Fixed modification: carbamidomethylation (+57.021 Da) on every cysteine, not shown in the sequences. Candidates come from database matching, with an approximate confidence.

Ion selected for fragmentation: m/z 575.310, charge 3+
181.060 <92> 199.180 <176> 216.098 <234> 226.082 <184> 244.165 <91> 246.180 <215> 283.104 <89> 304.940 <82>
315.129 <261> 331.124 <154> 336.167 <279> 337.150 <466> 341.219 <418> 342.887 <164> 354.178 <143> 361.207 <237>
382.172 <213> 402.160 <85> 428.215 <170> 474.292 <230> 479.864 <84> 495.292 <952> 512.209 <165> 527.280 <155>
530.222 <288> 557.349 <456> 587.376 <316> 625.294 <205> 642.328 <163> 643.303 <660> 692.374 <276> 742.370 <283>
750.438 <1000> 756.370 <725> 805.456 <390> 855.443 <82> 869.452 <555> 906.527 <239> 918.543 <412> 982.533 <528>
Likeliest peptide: SQDAQLVLLNM[Oxidation]PGPPK
Match confidence: 99%
Explained intensity: 59% | Species: Homo sapiens | Observed mass: 1722.908 Da
Ion assignments: [(495.292, "y5"), (756.370, "y7"), (643.303, "b6"), (869.452, "y8"), (982.533, "y9"), (341.219, "y3"), (918.543, "y9-CH4SO"), (805.456, "y8-CH4SO"), (530.222, "b5"), (742.370, "b7"), (692.374, "y7-CH4SO"), (315.129, "QDA internal"), (216.098, "b2"), (625.294, "b6-H2O"), (428.215, "DAQL internal"), (512.209, "b5-H2O"), (642.328, "y6"), (331.124, "b3"), (244.165, "y2"), (402.160, "b4")]

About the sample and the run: Taxonomy: Homo sapiens. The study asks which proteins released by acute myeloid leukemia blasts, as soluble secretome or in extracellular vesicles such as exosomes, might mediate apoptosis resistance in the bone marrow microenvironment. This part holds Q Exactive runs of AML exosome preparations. Recorded for this sample: material: exosomes (extracellular vesicles) from AML blasts; clinical group: acute myeloid leukemia; method: LC-MS/MS, Q Exactive. Proteins were cut into peptides with trypsin. Fragmentation was done with HCD.